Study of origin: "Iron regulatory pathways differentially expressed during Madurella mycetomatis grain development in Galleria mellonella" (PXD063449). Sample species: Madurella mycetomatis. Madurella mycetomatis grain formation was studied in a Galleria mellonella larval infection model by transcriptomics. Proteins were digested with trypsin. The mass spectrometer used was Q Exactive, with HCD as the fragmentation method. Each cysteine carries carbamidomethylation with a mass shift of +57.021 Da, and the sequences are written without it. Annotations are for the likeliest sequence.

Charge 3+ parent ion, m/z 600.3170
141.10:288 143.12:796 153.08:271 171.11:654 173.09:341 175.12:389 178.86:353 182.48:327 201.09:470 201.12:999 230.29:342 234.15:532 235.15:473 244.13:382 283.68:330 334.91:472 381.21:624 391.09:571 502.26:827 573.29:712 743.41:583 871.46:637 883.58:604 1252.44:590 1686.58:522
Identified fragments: y1 175.12, y4 502.26, y5 573.29, y7 743.41, y8 871.46, b2 171.11, b4-H2O 381.21, a2 143.12
Best match: GLDIAVEMVQAVAPETR
Confidence: 0.90
Calculated mass: 1797.9295 Da
Error: -0.2 ppm
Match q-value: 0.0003
Protein: Cohesin subunit psc3 (MMYC01_206884, A0A175VZA9)
Residues: 563-579
Taxon: Madurella mycetomatis
Order not fixed by the main ion series: G1-L2, D3-V9, A11-V12, P14-T16